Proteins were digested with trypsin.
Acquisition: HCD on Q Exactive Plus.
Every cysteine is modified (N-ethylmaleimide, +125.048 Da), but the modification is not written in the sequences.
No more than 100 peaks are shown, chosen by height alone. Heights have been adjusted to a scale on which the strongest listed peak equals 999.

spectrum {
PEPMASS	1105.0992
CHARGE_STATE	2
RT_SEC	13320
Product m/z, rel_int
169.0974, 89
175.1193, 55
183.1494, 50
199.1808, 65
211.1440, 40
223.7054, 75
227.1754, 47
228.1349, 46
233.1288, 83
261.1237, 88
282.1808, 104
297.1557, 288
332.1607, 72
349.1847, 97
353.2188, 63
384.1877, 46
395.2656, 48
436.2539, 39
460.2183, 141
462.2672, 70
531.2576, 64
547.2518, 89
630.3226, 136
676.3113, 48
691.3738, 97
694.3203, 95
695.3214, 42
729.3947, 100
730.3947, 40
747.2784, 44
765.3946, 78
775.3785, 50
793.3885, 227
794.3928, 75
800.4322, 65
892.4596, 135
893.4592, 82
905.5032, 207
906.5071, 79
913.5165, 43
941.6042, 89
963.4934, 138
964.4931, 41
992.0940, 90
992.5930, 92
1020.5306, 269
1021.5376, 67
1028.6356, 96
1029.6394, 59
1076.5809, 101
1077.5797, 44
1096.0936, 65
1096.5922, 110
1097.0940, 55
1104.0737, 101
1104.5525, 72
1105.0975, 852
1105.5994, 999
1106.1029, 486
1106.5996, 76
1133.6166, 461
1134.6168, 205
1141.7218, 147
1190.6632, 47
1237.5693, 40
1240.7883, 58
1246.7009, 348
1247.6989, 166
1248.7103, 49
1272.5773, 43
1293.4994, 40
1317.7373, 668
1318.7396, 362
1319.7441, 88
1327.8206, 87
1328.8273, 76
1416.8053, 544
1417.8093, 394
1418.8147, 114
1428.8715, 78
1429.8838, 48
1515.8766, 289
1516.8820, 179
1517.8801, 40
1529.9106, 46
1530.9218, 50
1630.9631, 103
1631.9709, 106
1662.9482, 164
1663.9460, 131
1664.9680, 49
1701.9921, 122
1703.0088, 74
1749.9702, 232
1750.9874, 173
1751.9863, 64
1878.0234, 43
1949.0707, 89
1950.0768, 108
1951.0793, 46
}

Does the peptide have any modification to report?
No.

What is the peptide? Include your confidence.
YPAQSFVVAIIDTLTQLSSR
Confidence: 99%

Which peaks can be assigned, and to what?
int(PA) 169.0974 | y1 175.1193 | int(II-28) 199.1808 | int(II) 227.1754 | a2 233.1288 | b2 261.1237 | int(PAQ) 297.1557 | b3 332.1607 | y3 349.1847 | int(PAQS) 384.1877 | b4 460.2183 | y4 462.2672 | int(PAQSF) 531.2576 | b5 547.2518 | int(PAQSFV) 630.3226 | b6-18 676.3113 | y6 691.3738 | b6 694.3203 | b6 13C 695.3214 | a7 765.3946 | b7-18 775.3785 | b7 793.3885 | b7 13C 794.3928 | b8 892.4596 | b8 13C 893.4592 | y8 905.5032 | y8 13C 906.5071 | b9 963.4934 | b9 13C 964.4931 | y9 1020.5306 | y9 13C 1021.5376 | b10 1076.5809 | b10 13C 1077.5797 | precursor-18(2+) 1096.0936 | precursor-17(2+) 1096.5922 | precursor-17(2+) 13C 1097.0940 | precursor(2+) 1105.0975 | precursor(2+) 13C 1105.5994 | precursor(2+) 13C2 1106.1029 | precursor(2+) 13C3 1106.5996 | y10 1133.6166 | y10 13C 1134.6168 | y11 1246.7009 | y11 13C 1247.6989 | y11 13C2 1248.7103 | y12 1317.7373 | y12 13C 1318.7396 | y12 13C2 1319.7441 | y13 1416.8053 | y13 13C 1417.8093 | y13 13C2 1418.8147 | y14 1515.8766 | y14 13C 1516.8820 | y14 13C2 1517.8801 | y15 1662.9482 | y15 13C 1663.9460 | y16 1749.9702 | y16 13C 1750.9874 | y16 13C2 1751.9863 | y17 1878.0234 | y18 1949.0707 | y18 13C 1950.0768 | y18 13C2 1951.0793

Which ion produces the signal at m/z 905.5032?
For m/z 905.5032, the assignment is y8: the last 8 residues (TLTQLSSR), charge 1+.

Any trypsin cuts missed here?
It has none.

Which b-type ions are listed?
b2, b3, b4, b5, b6, b7, b8, b9 and b10.

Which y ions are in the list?
y1, y3, y4, y6, y8, y9, y10, y11, y12, y13, y14, y15, y16, y17 and y18.